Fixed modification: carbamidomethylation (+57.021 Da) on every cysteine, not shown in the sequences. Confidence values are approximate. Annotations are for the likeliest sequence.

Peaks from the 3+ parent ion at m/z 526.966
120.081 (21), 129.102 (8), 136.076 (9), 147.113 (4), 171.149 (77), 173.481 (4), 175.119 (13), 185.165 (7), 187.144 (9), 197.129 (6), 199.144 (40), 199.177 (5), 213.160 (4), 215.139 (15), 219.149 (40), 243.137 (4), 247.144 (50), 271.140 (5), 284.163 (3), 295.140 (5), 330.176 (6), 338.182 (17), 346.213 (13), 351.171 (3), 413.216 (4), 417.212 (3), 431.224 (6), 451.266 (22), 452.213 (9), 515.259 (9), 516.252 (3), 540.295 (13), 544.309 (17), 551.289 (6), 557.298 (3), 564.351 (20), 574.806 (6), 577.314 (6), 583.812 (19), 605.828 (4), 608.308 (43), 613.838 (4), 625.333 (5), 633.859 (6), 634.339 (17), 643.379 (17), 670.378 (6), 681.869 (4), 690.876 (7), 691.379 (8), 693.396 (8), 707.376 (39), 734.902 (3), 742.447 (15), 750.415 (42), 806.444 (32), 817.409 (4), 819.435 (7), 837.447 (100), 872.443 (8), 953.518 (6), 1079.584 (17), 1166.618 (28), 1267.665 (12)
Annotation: 175.119 (y1), 338.182 (y2), 451.266 (y3), 564.351 (y4), 693.396 (y5), 750.415 (y6), 837.447 (y7), 1079.584 (y8), 540.295 (y8++), 1166.618 (y9), 583.812 (y9++), 1267.665 (y10), 634.339 (y10++), 690.876 (y11++), 199.144 (b2), 742.447 (b6), 819.435 (y7-H2O), 574.806 (y9-H2O++), 625.333 (y10-H2O++), 681.869 (y11-H2O++), 171.149 (a2), 185.165 (VI-CO internal), 187.144 (IT-CO internal), 197.129 (IT-H2O internal), 213.160 (VI internal), 215.139 (IT internal), 330.176 (SK(+114.04) internal), 413.216 (TSK(+114.04)-H2O internal), 417.212 (SK(+114.04)S internal), 431.224 (TSK(+114.04) internal), 544.309 (ITSK(+114.04) internal), 136.076 (Y immonium), 691.379 (y11++ 13C)
What it could be:
1. VVITSK(+114.04)SGEILYR - 99%
Modifications: a diglycine remnant of ubiquitin on K6
Molecular formula: C70H119N19O22
Theoretical neutral mass: 1577.8777 Da
Bond coverage: 11 of 12
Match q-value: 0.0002
Observed mass: 1577.876 Da
Order not shown by the fragments: none

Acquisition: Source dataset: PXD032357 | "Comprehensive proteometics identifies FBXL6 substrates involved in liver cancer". Taxon: Mus musculus. Recorded for this sample: material: liver tissue; health: hepatocellular carcinoma. Cleavage enzyme: trypsin. Fragmentation: HCD; instrument: Orbitrap Fusion.